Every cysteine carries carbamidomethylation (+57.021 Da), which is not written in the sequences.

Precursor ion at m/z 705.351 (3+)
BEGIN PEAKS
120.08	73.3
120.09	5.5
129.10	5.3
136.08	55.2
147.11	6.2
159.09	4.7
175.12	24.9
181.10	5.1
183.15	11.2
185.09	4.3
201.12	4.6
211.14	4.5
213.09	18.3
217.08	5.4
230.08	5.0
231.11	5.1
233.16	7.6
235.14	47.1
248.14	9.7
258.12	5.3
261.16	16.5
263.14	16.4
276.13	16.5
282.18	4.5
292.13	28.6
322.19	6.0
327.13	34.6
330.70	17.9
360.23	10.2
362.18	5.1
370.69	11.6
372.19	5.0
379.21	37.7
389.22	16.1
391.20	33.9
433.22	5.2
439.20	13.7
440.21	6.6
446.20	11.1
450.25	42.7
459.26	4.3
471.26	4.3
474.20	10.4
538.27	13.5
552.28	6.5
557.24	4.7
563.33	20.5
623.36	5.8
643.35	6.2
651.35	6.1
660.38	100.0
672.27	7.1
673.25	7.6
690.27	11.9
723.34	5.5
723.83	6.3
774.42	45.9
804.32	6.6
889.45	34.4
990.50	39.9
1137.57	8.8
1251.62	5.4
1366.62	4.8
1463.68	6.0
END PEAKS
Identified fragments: 660.38 [y6+] | 120.08 [immonium F] | 136.08 [immonium Y] | 235.14 [a2+] | 774.42 [y7+] | 450.25 [y4+] | 990.50 [y9+] | 379.21 [y3+] | 327.13 [internal PDN] | 889.45 [y8+] | 391.20 [b3+] | 292.13 [internal YQ] | 175.12 [y1+] | 563.33 [y5+] | 213.09 [internal PD] | 330.70 [y6++] | 261.16 [internal FL] | 276.13 [internal QF] | 263.14 [b2+] | 389.22 [internal QFL] | 439.20 [internal YQF] | 538.27 [b4+] | 690.27 [internal PDNFTD] | 183.15 [internal LP-CO] | 474.20 [internal PDNF] | 248.14 [internal QF-CO] | 1137.57 [y10+] | 233.16 [internal FL-CO] | 552.28 [internal YQFL] | 723.83 [y13-NH3++] | 643.35 [y6-NH3+] | 651.35 [b5+] | 322.19 [y2+] | 1463.68 [y13+] | 623.36 [a5+] | 723.34 [y13-H2O++] | 1251.62 [y11+] | 217.08 [internal TD] | 433.22 [y4-NH3+] | 362.18 [y3-NH3+] | 230.08 [internal DN] | 1366.62 [y12+] | 211.14 [internal LP] | 282.18 [internal PLA] | 185.09 [internal PD-CO]
Leading candidate: VYQFLPDNFTDNPLAGFR
ID confidence: very strong, 99%
Formula: C99H140N24O28
Calculated mass: 2113.0269 Da
Intensity explained: 88%
Cleavages seen: 16 of 17
Order not shown by the fragments: V1-Y2

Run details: The proteins were cleaved with trypsin. Acquisition: HCD on Q Exactive.